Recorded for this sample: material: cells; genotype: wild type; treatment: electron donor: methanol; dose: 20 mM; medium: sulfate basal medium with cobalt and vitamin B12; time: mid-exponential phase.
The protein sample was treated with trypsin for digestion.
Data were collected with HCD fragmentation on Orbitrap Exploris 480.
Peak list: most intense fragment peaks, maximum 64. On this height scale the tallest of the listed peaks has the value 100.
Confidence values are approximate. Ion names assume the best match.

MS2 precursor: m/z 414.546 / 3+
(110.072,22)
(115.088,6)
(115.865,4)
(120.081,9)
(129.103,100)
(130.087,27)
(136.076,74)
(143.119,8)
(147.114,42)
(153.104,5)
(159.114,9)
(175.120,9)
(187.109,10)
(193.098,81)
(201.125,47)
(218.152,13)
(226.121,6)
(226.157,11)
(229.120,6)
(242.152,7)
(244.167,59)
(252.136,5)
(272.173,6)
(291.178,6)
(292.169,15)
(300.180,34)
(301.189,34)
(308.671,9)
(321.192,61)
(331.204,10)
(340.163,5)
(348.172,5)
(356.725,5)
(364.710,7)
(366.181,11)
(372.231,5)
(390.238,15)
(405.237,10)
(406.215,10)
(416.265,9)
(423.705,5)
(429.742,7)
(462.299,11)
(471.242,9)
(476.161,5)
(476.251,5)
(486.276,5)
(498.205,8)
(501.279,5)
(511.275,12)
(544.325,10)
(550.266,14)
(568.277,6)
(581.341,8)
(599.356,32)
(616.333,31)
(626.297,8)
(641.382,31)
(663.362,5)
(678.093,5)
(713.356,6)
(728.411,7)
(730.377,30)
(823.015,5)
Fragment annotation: 147.114 (y1 +K) | 218.152 (y2 +A) | 390.238 (y4 +AT) | 616.333 (y6 +PE) | 308.671 (y6++) | 730.377 (y7 +N) | 429.742 (y8++ +K) | 511.275 (y9++ +Y) | 626.297 (b5) | 129.103 (y1-H2O) | 130.087 (y1-NH3) | 201.125 (y2-NH3) | 301.189 (y3-H2O) | 372.231 (y4-H2O) | 187.109 (y4-NH3++) | 713.356 (y7-NH3) | 193.098 (a2) | 292.169 (int YK) | 136.076 (immonium Y)
Putative peptide: GYYKNPEATAK, 99%
Mods: none
Formula: C56H84N14O18
Calculated mass: 1240.6088 Da
Cleavages seen: 7 of 10
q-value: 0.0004
Stretches of unproven order: G1-Y2, P6-E7, A8-T9